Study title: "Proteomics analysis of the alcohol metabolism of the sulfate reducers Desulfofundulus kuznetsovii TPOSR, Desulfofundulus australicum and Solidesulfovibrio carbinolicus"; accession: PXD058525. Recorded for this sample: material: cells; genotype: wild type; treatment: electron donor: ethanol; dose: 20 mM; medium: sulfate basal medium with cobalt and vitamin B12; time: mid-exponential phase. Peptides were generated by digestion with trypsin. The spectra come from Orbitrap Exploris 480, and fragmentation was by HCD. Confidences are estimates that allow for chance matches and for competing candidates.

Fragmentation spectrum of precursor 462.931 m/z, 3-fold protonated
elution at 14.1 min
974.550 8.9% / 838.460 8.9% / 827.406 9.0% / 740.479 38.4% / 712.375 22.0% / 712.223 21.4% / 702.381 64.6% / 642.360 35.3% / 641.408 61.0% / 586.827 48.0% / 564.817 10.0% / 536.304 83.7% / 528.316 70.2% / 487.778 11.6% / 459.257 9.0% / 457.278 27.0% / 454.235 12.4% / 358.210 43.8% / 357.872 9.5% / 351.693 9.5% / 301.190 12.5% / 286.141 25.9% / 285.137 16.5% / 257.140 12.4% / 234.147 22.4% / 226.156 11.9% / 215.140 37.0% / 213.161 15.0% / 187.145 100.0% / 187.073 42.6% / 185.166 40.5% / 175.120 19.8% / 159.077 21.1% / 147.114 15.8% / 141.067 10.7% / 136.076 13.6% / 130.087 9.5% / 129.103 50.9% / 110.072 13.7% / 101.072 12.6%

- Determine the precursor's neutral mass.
  The expression (m/z − 1.00728) × 3 evaluates to 1385.771 Da.

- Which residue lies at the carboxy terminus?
  It is lysine (K).

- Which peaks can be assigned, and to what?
  129.103  y(1)-18
130.087  y(1)-17
136.076  immonium Y
147.114  y(1)
187.145  a(2)
215.140  b(2)
234.147  y(2)
357.872  y(10)^3
454.235  y(4)
487.778  y(9)^2
536.304  y(10)^2
586.827  y(11)^2
974.550  y(9)

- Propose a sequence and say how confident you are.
  TLTPGPRPIGYSK (prob. 99%)
Likely co-fragmented peptide: GEVIAVGPGK (2+, m/z 463.77): b(2) 187.073, b(3) 286.141, y(3) 301.190, y(4) 358.210, y(5) 457.278, y(6) 528.316